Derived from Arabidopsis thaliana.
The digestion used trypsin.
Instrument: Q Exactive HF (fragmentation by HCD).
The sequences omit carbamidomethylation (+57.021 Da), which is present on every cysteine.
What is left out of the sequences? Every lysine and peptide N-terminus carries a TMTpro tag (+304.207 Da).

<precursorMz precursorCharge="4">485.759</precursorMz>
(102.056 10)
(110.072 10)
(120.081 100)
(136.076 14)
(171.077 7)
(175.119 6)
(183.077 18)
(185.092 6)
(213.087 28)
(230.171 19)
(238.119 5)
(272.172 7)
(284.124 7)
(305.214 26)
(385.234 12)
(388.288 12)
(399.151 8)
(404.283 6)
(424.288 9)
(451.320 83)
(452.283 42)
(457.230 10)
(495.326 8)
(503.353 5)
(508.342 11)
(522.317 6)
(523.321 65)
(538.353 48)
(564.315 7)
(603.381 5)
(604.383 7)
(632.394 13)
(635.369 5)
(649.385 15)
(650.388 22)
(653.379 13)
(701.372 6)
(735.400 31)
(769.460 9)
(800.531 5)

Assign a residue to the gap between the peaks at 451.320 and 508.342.
Here the gap is 57.022, a match for glycine (G) with its residue mass of 57.021.

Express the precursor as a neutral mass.
The neutral mass is 1939.007 Da, from (m/z − 1.00728) × 4.

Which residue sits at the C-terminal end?
Lysine, i.e. K.

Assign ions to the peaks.
  451.320 y1
  305.214 intact tag
  136.076 Y immonium
  508.342 y2
  110.072 H immonium
  102.056 E immonium
  457.230 b5(2+)
  564.315 b2
  701.372 b3

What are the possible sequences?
{"MQHPDYNLEGK": 0.98}

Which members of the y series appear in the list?
y1 and y2.

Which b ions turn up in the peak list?
b2, b3 and b5.

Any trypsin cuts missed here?
No.

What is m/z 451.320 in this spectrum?
m/z 451.320 is assigned as y1, that is, the last residue (K), charge 1+.